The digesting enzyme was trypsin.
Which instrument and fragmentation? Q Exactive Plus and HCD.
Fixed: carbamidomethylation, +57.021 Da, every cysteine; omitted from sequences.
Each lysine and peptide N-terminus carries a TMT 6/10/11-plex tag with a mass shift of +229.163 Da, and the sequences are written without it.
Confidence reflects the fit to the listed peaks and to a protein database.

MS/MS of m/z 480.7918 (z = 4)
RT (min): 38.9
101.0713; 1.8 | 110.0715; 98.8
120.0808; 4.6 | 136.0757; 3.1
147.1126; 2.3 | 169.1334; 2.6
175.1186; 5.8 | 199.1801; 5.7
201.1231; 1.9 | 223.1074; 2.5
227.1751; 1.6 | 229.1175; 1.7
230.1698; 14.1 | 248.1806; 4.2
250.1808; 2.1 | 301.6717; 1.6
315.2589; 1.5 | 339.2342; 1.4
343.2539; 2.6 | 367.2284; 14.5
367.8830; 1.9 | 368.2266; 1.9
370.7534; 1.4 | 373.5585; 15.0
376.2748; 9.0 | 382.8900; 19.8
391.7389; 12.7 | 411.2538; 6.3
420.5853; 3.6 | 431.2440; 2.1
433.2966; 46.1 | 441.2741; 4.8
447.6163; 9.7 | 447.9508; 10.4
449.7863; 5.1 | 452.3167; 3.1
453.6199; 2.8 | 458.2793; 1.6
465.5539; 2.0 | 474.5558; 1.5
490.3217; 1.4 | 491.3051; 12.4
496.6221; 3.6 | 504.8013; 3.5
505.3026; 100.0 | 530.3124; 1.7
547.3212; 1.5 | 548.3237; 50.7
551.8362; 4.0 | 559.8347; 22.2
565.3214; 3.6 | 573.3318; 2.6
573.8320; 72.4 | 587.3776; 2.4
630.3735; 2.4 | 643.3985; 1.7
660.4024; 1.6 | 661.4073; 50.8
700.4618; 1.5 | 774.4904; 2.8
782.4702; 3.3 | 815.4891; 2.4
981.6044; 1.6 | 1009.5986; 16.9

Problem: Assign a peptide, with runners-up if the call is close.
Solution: LRPADVQHILDGK (99%)

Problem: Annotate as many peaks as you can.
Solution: 101.0713 Imm-Q, 110.0715 Imm-H, 199.1801 internal-IL-CO, 201.1231 internal-LD-CO, 227.1751 internal-IL, 229.1175 internal-LD, 230.1698 intact tag, 250.1808 b2^2+, 315.2589 a1, 343.2539 b1, 376.2748 y1, 382.8900 b8^3+, 391.7389 b5^2+, 420.5853 b9^3+, 433.2966 y2, 441.2741 b6^2+, 458.2793 b10^3+, 496.6221 b11^3+, 505.3026 b7^2+, 530.3124 y3-H2O, 548.3237 y3, 565.3214 b8-NH3^2+, 573.8320 b8^2+, 630.3735 b9^2+, 643.3985 y4-H2O, 661.4073 y4, 774.4904 y5, 782.4702 b5, 981.6044 a7, 1009.5986 b7

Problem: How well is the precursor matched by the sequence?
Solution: Computed m/z 480.7912, giving +1.2 ppm error.

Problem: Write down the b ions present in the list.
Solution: b1, b2, b5, b6, b7, b8, b9, b10 and b11.